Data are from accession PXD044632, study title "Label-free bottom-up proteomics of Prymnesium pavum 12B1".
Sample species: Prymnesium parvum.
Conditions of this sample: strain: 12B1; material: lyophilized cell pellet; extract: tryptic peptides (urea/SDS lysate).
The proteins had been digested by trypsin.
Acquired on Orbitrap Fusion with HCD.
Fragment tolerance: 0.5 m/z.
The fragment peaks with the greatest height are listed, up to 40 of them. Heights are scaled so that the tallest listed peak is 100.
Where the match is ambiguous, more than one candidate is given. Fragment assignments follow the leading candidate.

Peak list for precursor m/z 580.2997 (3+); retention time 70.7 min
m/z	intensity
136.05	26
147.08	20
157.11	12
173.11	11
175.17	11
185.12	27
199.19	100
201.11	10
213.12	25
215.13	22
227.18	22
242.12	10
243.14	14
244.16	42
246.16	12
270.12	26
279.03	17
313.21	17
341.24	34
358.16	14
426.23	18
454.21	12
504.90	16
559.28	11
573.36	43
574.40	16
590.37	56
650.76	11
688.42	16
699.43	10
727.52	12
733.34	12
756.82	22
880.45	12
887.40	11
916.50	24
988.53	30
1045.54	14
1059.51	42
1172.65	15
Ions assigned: 147.08 -> y1 +K; 590.37 -> y6; 727.52 -> y7 +H; 887.40 -> y8 +C(+57.02); 988.53 -> y9 +T; 1059.51 -> y10 +A; 1172.65 -> y11 +L; 650.76 -> y13²⁺ +GA; 756.82 -> y15²⁺ +PD; 504.90 -> y15³⁺; 227.18 -> b2 +LI; 201.11 -> y2-NH3; 573.36 -> y6-NH3; 699.43 -> y14-H2O²⁺; 199.19 -> a2; 574.40 -> y6-NH3 iso1
Match: LIPDGALATC(+57.02)HPGFAAK [very strong]
Monoisotopic mass: 1737.8872 Da
Explained intensity: 50%
Backbone bonds with an ion: 9 of 16
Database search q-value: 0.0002
Source protein: DJ-1/PfpI domain-containing protein (AB1Y20_013795, A0AB34IGT6)
Protein positions: 114-130
Precursor neutral mass: 1737.877 Da